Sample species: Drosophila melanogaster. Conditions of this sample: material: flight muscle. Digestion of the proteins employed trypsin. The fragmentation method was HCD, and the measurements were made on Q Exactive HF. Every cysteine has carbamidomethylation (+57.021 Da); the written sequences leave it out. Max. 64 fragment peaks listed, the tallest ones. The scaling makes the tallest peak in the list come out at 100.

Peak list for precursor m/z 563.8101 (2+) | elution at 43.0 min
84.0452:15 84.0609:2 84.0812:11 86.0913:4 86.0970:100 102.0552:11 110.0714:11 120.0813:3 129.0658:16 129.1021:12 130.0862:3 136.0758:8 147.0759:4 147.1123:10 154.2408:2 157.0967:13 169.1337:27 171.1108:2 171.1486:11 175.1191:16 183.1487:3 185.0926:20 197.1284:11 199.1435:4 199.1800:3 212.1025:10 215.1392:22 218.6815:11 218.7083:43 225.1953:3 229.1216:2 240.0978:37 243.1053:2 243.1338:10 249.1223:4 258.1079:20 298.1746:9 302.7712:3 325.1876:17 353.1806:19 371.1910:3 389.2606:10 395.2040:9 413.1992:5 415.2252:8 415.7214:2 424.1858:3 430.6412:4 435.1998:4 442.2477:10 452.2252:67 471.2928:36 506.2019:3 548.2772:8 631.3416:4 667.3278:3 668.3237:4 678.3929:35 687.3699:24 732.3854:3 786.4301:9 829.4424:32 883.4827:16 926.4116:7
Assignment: SPLPTAGNIEK [more likely than not, 75%]
Precursor neutral mass: 1125.606 Da
Fragment assignments: y(1) at 147.1123, y(6) at 631.3416, y(7) at 732.3854, y(8) at 829.4424, y(8)^2 at 415.2252, b(2) at 185.0926, b(3) at 298.1746, y(1)-H2O at 129.1021, y(1)-NH3 at 130.0862, a(2) at 157.0967, imm E-H2O at 84.0452, imm K-NH3 at 84.0812, imm L/I at 86.0970, imm E at 102.0552